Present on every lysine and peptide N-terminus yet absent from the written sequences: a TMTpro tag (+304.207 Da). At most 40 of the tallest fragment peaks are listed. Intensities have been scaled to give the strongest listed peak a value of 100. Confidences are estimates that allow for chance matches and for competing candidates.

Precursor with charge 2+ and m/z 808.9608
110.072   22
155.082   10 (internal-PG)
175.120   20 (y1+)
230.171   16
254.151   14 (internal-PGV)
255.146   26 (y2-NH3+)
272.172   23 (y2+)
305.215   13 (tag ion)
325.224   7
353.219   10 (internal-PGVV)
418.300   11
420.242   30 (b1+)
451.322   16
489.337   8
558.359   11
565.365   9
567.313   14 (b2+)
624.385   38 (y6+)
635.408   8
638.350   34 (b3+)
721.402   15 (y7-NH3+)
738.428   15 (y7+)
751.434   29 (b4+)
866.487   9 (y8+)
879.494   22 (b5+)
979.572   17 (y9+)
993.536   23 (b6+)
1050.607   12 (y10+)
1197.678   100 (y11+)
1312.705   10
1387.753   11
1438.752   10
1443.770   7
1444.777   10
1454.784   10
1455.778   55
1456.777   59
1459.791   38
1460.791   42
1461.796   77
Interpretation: DFALQNPGVVPR - confident
Molecular formula: C67[13C]7H118N18[15N]2O20
Intensity explained: 52%
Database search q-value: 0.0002
Order not shown by the fragments: P7-V10

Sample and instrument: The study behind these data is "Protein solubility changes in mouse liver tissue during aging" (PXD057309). The specimen is from Mus musculus. The sample: run type: fraction series; material: liver; fraction: 40. Proteins were digested with trypsin. The fragmentation method was HCD, and the measurements were made on Orbitrap Exploris 480.